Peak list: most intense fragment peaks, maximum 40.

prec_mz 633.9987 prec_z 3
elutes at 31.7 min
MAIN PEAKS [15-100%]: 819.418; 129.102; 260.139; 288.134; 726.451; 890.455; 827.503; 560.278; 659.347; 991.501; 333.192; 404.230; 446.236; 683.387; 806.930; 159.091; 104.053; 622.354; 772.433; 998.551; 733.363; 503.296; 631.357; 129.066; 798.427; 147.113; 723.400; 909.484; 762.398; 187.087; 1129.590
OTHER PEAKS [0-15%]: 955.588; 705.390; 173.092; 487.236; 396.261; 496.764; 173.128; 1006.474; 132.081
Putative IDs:
1. TWKPLGPETAGMQVAWK - 0.99
Modifications: none; Monoisotopic mass: 1898.9713 Da; Error: +1.6 ppm; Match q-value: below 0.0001; Protein: Hyalurononglucosaminidase (Amuc_0052, B2ULA9); Location: 666-682; Species: Akkermansia muciniphila; Measured neutral mass: 1898.974 Da
Fragment annotation: y7 at 819.418; y1-H2O at 129.102; a2 at 260.139; b2 at 288.134; y8 at 890.455; y9 at 991.501; y2 at 333.192; y3 at 404.230; b8-H2O(2+) at 446.236; b6 at 683.387; y15(2+) at 806.930; immonium W at 159.091; immonium M at 104.053; y4 at 503.296; y5 at 631.357; int(AG) at 129.066; y1 at 147.113; b8 at 909.484; y6 at 762.398; int(TA) at 173.092; int(KPLG) at 396.261; b9-H2O(2+) at 496.764

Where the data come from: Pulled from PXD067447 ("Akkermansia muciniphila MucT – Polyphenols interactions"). The sample material stems from Akkermansia muciniphila ATCC BAA-835. Sample conditions: strain: MucT (ATCC BAA-835); material: cells; medium: basal medium; treatment: vehicle control; time: 21 h. For digestion, trypsin was used. Fragmentation was carried out by HCD, with Orbitrap Exploris 480 as the instrument.